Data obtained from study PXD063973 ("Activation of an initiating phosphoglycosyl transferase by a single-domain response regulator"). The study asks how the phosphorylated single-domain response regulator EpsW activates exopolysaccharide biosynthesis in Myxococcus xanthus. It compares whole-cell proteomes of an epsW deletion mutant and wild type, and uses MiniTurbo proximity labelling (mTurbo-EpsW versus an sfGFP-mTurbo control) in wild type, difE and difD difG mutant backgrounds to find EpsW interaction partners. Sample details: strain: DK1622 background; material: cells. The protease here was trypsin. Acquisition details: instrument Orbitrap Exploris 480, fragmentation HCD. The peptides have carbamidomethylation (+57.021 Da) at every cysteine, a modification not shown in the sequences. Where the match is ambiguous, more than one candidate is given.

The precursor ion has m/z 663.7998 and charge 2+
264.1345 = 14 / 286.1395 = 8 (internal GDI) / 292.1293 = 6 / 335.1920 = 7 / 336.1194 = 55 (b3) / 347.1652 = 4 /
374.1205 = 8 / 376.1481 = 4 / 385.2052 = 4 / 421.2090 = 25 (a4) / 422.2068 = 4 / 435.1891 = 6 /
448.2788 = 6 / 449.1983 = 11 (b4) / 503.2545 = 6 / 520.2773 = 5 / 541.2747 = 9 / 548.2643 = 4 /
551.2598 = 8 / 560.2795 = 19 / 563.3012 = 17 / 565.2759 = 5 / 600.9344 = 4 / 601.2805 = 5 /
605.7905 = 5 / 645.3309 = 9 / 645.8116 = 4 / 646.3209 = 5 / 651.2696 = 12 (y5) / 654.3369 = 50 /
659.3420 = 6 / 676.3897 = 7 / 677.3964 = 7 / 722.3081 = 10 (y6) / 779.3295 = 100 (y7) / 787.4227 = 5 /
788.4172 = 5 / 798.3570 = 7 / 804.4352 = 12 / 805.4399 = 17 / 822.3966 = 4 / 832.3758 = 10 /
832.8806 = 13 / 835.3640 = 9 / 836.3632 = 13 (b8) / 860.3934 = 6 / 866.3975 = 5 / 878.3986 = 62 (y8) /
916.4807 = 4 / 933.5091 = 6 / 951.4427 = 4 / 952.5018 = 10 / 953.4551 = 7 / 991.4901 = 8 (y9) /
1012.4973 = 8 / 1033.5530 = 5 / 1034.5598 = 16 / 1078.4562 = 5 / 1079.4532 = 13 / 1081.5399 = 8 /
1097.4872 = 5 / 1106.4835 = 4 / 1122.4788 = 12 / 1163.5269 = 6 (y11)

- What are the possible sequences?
  1. YGDIVGACQGMR - 0.99

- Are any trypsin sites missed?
  No site was missed.

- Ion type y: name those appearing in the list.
  y5, y6, y7, y8, y9 and y11.

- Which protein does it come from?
  Sigma-54 dependent transcriptional regulator, Fis family (MXAN_4020, Q1D574), residues 311 to 322.

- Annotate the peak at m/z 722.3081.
  m/z 722.3081 corresponds to y6, i.e. the last 6 residues (ACQGMR), charge 1+.